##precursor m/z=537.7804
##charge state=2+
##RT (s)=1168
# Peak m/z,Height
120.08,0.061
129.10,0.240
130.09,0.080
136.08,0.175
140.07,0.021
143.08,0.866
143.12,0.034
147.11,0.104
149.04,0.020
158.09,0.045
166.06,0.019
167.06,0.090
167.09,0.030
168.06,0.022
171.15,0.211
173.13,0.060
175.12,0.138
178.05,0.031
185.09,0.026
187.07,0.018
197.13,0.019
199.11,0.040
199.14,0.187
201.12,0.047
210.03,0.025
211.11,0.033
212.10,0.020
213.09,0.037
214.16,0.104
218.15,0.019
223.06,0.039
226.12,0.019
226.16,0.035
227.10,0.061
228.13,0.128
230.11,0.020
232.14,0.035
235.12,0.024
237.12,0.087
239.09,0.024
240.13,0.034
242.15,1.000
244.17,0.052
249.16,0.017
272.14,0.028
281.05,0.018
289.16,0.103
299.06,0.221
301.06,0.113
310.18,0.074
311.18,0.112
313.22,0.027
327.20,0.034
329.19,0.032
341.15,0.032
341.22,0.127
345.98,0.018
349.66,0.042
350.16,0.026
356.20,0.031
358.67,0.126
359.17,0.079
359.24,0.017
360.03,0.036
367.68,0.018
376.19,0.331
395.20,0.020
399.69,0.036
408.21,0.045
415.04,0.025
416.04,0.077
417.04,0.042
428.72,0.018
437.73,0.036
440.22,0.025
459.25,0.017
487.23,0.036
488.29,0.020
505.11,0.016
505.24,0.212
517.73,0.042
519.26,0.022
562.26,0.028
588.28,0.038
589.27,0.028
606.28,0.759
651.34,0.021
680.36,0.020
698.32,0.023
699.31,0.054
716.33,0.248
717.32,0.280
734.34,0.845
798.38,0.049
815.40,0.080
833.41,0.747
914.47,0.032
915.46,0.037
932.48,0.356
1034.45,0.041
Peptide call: [Carbamyl]-VVVQTESGGR (good, 90%)
Mods: carbamylation on the N-terminus
Calculated monoisotopic mass: 1073.5465 Da
Mass error: -0.3 ppm
Intensity explained: 70%
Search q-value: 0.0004
Source protein: Pregnancy zone protein (PZP, P20742)
Protein positions: 204-213
Organism: Homo sapiens
Observed mass: 1073.546 Da
Order not shown by the fragments: none
Assignments: 143.08: b1, 158.09: y1-NH3, 171.15: int VV-CO, 175.12: y1, 199.14: int VV, 212.10: int QT-H2O, 214.16: a2, 228.13: int VQ, 230.11: int QT, 232.14: y2, 242.15: b2, 272.14: y3-NH3, 289.16: y3, 313.22: a3, 327.20: int VVQ, 341.22: b3, 358.67: y7-H2O^2+, 359.17: y4-NH3, 367.68: y7^2+, 376.19: y4, 408.21: y8-H2O^2+, 487.23: y5-H2O, 505.24: y5, 588.28: y6-H2O, 606.28: y6, 716.33: y7-H2O, 717.32: y7-NH3, 734.34: y7, 815.40: y8-H2O, 833.41: y8, 914.47: y9-H2O, 932.48: y9

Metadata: Derived from Homo sapiens. Conditions of this sample: material: serum; clinical group: HLA-conferred type 1 diabetes risk; time: time of delivery. Digestion of the proteins employed trypsin. MS/MS on Q Exactive HF, fragmentation by HCD.